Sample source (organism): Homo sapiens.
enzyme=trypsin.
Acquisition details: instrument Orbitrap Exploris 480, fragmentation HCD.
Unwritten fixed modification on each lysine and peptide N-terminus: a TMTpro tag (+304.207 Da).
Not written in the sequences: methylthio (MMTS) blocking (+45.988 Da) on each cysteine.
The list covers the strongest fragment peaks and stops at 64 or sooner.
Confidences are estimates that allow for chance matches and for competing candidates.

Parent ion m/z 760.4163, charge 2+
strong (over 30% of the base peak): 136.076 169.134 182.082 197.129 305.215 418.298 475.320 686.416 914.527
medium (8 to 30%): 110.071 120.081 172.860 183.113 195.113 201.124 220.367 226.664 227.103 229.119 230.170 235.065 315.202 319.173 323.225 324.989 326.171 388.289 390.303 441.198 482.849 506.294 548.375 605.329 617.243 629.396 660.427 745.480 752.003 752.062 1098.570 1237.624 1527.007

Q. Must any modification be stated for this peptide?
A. No, none.

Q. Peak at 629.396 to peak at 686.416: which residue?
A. The spacing of 57.020 matches glycine (G), whose residue mass is 57.021.

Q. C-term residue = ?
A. Tyrosine, symbol Y.

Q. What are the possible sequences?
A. LGPGGLDPVEVY, 99%

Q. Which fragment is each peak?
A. 182.082: y1+; 418.298: b1+; 475.320: b2+; 629.396: b4+; 686.416: b5+; 914.527: b7+; 390.303: a1+; 326.171: internal-LDP; 441.198: internal-DPVE; 136.076: immonium Y; 305.215: cleaved tag

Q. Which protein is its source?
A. Hsp90 co-chaperone Cdc37 (CDC37, Q16543), residues 287 to 298.

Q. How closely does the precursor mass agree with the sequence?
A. From the calculated m/z, 760.4200, an error of -4.9 ppm follows.